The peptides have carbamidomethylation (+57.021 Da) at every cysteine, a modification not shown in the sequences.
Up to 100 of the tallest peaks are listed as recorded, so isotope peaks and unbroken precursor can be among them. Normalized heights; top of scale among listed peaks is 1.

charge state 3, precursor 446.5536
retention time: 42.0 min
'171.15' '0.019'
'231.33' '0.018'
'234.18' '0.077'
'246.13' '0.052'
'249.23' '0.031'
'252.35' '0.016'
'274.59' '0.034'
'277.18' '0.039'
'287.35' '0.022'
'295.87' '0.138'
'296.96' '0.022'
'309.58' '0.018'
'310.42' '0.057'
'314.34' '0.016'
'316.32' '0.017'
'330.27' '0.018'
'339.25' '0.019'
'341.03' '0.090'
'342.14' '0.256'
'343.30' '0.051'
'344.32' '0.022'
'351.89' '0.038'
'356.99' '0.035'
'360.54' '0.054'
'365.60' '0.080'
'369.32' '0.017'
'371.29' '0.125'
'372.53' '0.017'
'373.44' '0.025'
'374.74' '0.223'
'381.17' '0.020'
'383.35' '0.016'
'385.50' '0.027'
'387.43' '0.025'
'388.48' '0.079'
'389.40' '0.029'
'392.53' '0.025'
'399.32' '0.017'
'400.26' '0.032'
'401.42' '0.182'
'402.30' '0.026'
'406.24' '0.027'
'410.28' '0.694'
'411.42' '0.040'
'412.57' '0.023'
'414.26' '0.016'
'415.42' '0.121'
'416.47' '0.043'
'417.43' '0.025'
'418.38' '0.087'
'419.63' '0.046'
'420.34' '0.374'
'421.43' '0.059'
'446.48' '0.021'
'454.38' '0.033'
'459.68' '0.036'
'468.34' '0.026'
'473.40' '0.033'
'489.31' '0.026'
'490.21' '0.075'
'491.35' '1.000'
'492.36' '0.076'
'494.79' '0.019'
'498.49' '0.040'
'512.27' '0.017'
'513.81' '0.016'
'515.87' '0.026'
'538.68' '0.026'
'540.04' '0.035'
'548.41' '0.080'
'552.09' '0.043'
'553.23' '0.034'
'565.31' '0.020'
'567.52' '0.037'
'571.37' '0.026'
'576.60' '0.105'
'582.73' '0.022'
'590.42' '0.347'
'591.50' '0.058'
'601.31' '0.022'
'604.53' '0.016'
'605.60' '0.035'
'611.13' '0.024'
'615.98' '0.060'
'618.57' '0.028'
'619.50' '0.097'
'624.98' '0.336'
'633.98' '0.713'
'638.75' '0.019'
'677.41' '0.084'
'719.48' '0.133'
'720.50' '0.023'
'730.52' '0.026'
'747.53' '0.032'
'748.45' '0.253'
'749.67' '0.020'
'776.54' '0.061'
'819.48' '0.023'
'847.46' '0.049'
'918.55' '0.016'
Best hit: AN[Deamidated]RFEEVAWSK
Assignment confidence: 0.90
PTMs: deamidation on N2
Calculated mass: 1336.6412 Da
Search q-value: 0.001
Measured neutral mass: 1336.639 Da
Stretches of unproven order: R3-E5, S10-K11
Ions assigned:
491.35	y4
633.98	y10++
420.34	y3
590.42	y5
624.98	y10-H2O++
748.45	b6
374.74	b6++
295.87	y5++
719.48	y6
415.42	b7-H2O++
576.60	y9++
619.50	b5
234.18	y2
492.36	y4 M+1
421.43	y3 M+1
591.50	y5 M+1
847.46	b7
720.50	y6 M+1
918.55	b8

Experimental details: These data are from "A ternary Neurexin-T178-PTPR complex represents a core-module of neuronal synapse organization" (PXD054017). The study's record names Mus musculus and Rattus norvegicus. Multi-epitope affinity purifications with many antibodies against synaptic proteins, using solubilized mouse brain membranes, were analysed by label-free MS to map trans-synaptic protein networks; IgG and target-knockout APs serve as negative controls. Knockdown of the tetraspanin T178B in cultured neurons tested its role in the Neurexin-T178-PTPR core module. The sample: material: brain membrane fraction; treatment: affinity purification with anti-NLGN3; method: Orbitrap Elite, CID top10. Cleavage enzyme: trypsin. Note that fragmentation was by CID. Expect fragment mass errors of up to 0.5 m/z.